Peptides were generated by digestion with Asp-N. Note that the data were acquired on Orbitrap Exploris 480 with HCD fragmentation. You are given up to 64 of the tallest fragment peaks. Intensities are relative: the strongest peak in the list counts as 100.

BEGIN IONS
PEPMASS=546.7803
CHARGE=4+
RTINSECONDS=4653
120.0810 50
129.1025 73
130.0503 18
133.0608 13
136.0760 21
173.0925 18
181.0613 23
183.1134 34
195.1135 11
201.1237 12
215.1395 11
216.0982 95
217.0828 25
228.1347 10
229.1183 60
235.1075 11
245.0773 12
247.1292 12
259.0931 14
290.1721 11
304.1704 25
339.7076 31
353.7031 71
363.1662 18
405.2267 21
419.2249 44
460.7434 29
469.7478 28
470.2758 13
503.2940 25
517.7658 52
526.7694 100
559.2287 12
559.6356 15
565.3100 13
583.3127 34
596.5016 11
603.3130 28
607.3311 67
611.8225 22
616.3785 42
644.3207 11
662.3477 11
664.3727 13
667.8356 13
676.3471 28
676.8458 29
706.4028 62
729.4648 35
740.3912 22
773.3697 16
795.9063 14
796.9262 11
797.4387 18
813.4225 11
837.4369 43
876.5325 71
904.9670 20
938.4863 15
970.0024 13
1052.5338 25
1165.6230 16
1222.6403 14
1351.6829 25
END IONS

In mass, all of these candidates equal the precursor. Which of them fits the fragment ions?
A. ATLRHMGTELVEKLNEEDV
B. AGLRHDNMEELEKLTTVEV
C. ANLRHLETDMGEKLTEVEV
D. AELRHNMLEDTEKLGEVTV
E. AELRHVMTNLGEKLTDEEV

It is E, AELRHVMTNLGEKLTDEEV. In terms of matched b and y ions, the counts are 3 for A, 1 for B, 1 for C, 3 for D and 22 for E.

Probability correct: 99%
Labelled peaks:
173.0925	a2
215.1395	internal-LT
216.0982	internal-TN
217.0828	internal-TD
228.1347	internal-NL
229.1183	y2-H2O
245.0773	internal-DE
247.1292	y2
259.0931	internal-EE
304.1704	b5 2+
353.7031	b6 2+
419.2249	b7 2+
460.7434	b8-H2O 2+
469.7478	b8 2+
470.2758	b4
517.7658	b9-H2O 2+
526.7694	b9 2+
565.3100	b15 3+
583.3127	b10 2+
603.3130	b11-NH3 2+
607.3311	b5
611.8225	b11 2+
667.8356	b12-NH3 2+
676.3471	b12 2+
676.8458	b12 2+ 13C
706.4028	b6
740.3912	b13 2+
796.9262	b14 2+
837.4369	b7
904.9670	b16 2+
938.4863	b8
1052.5338	b9
1165.6230	b10
1222.6403	b11
1351.6829	b12